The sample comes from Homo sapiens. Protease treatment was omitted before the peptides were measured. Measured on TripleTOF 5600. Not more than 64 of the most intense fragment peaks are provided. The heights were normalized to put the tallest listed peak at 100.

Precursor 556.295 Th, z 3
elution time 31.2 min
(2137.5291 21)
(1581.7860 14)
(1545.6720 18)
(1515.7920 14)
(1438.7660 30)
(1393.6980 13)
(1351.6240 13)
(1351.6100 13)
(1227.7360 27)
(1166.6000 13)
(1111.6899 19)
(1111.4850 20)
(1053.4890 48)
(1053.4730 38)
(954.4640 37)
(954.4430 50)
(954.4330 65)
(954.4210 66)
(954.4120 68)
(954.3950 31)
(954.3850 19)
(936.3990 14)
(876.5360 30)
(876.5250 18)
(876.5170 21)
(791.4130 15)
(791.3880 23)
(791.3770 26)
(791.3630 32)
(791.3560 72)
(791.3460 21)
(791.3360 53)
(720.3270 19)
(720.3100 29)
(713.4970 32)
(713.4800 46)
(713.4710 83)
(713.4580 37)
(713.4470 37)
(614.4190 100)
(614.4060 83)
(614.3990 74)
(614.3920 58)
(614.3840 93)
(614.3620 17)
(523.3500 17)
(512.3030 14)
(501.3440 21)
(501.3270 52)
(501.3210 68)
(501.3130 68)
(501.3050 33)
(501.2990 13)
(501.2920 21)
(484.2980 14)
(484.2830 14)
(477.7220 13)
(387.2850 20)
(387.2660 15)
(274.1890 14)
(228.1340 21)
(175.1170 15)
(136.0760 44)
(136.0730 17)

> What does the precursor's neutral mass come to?
It comes to 1665.863 Da, via (m/z − 1.00728) × 3.

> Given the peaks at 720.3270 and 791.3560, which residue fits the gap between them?
The difference is 71.0290, which corresponds to alanine (A), residue mass 71.0371.

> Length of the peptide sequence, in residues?
The peptide is 14 residues long.

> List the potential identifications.
DPKSYEAYVLNIVR
Conf.: very strong, 99%

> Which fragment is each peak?
y1 175.1170
y2 274.1890
y3 387.2660
y4 501.3130
y5 614.3990
y6 713.4710
y7 876.5250
b6 720.3270
b7 791.3560
b8 954.4210
b8++ 477.7220
b9 1053.4890
b10 1166.6000
b12 1393.6980
y4-NH3 484.2830
b8-H2O 936.3990
imm Y 136.0760